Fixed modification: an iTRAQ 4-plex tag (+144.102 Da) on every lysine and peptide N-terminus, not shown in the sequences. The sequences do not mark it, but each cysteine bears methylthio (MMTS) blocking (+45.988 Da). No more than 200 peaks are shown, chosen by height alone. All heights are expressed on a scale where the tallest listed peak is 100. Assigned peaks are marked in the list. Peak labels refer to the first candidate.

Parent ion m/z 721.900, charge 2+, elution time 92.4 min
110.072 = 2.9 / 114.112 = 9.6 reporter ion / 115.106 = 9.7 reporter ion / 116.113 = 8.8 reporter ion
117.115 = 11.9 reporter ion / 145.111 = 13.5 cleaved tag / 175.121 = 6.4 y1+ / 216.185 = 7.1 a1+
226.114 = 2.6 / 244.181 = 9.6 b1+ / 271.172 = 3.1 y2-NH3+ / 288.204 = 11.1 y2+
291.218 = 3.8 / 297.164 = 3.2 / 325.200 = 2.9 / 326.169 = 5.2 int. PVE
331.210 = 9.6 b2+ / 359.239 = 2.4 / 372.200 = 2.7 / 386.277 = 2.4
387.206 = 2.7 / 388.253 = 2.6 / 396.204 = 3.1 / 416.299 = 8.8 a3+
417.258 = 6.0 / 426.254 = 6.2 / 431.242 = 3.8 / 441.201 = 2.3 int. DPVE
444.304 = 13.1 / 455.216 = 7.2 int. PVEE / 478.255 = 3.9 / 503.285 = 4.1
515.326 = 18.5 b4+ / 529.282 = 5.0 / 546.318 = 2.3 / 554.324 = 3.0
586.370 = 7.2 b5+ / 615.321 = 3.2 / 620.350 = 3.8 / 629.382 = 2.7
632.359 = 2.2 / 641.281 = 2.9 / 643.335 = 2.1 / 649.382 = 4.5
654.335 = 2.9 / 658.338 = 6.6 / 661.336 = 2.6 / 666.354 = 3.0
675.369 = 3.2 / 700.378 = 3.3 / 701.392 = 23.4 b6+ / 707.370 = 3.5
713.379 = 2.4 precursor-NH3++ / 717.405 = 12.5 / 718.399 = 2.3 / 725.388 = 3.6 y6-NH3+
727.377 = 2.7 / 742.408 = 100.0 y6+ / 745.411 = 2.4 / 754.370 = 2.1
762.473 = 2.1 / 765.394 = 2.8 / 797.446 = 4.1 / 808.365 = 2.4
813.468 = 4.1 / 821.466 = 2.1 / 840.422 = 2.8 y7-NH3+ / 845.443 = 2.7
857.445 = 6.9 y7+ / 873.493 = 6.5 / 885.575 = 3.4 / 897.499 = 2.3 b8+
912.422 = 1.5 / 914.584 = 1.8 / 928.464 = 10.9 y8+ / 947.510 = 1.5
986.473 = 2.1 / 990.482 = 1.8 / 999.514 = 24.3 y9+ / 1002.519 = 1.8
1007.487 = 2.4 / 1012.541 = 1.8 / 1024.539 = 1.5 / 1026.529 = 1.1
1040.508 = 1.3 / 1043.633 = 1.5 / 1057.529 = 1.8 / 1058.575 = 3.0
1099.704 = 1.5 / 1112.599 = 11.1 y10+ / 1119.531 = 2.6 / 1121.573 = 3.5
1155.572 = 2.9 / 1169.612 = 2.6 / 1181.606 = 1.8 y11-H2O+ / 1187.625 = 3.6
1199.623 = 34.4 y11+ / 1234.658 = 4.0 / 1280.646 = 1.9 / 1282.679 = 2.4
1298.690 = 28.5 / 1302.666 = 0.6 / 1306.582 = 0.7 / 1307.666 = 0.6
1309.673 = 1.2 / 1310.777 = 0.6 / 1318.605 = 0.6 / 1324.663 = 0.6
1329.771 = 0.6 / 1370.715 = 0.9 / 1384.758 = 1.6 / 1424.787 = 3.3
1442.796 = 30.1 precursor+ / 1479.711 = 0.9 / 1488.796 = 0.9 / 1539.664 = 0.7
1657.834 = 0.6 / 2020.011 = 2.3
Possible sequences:
  VSLAADPVEEIR (confidence 0.99)
Mods: only the fixed ones
Molecular formula: C60[13C]3H107N16[15N]O21
Theoretical neutral mass: 1441.7898 Da
Share of listed intensity explained: 60%
Protein match: 4-hydroxy-3-methylbut-2-en-1-yl diphosphate synthase (flavodoxin) (ispG, B5EJF3)
Neutral mass: 1441.785 Da
Order not fixed by the main ion series: P7-V8

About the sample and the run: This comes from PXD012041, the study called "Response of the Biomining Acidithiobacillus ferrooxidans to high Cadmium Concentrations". Source species: Acidithiobacillus ferrooxidans ATCC 53993. The sample: strain: ATCC 53993; material: cells; itraq mix: control (114), adapted to 100 mM CdSO4 (115), 60 min shock in 75 mM CdSO4 (116). For digestion, trypsin was used. The spectra were recorded on TripleTOF 5600.